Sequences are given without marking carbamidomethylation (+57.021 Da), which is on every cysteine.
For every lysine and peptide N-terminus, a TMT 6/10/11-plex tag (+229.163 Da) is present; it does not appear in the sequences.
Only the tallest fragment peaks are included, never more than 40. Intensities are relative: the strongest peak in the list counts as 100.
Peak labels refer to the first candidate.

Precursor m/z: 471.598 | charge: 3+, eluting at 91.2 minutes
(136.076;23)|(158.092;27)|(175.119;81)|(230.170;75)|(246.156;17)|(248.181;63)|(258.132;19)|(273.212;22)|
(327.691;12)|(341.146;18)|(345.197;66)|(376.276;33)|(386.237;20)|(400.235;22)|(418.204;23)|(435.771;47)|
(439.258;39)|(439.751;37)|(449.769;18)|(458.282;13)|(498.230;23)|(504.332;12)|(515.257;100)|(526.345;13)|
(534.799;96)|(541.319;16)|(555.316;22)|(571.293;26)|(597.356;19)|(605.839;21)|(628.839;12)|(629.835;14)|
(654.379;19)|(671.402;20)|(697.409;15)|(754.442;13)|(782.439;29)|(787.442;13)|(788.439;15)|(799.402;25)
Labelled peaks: y5+ at 515.257 | y10++ at 534.799 | y1+ at 175.119 | cleaved tag at 230.170 | b1+ at 345.197 | b5-NH3+ at 782.439 | y1-NH3+ at 158.092 | y8+ at 799.402 | y4+ at 418.204 | y5-NH3+ at 498.230 | b9++ at 555.316 | b5++ at 400.235 | b4+ at 671.402 | b3-NH3+ at 597.356 | b4-NH3+ at 654.379 | y5++ at 258.132 | internal PGGE at 341.146 | b6++ at 449.769 | b2+ at 458.282 | b4-NH3++ at 327.691
Sequence: DLRGQVPGGER
Conf.: firm, 99%
Mods: only the fixed ones; Chemical formula: C56[13C]4H102N19[15N]O19; Calculated mass: 1411.7735 Da; Bond coverage: 9 of 10; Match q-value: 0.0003; Protein: Mapk-regulated corepressor-interacting protein 1 (MCRIP1, C9JLW8); Neutral mass: 1411.772 Da; Order not shown by the fragments: none

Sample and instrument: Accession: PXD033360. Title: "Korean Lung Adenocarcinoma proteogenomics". Material from Homo sapiens was analysed. Proteins were subjected to digestion with trypsin. The mass spectrometer used was Q Exactive, with HCD as the fragmentation method.